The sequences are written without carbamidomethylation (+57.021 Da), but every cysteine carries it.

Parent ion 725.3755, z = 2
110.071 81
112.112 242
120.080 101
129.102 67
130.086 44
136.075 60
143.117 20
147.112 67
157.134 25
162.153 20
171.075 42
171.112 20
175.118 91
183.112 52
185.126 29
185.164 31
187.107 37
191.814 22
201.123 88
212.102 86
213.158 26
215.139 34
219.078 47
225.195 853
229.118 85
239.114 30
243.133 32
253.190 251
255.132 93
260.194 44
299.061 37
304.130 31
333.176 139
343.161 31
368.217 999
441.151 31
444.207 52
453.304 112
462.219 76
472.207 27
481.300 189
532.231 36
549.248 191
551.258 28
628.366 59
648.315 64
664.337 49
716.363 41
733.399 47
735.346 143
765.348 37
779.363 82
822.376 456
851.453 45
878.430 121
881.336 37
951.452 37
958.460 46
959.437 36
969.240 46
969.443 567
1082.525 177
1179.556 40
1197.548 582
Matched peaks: 147.112 [y1], 333.176 [y3], 462.219 [y4], 549.248 [y5], 648.315 [y6], 735.346 [y7], 822.376 [y8], 969.443 [y9], 1082.525 [y10], 1197.548 [y11], 253.190 [b2], 368.217 [b3], 481.300 [b4], 628.366 [b5], 129.102 [y1-H2O], 130.086 [y1-NH3], 444.207 [y4-H2O], 532.231 [y5-NH3], 951.452 [y9-H2O], 1179.556 [y11-H2O], 112.112 [a1], 225.195 [a2], 453.304 [a4], 716.363 [p-H2O++], 187.107 [SV internal], 201.123 [LD-CO internal], 229.118 [LD internal], 120.080 [immonium F]
Potential peptides:
* [Delta:H(2)C(2)]-LLDLFSSVSEGEK [80%]
Precursor neutral mass: 1448.736 Da

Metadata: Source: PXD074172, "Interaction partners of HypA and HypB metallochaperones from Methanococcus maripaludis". Source species: Methanococcus maripaludis. Experimental condition: material: Strep-Tactin affinity-purified protein complexes. Peptides were generated by digestion with trypsin. What were the spectra measured on? Orbitrap Fusion Lumos.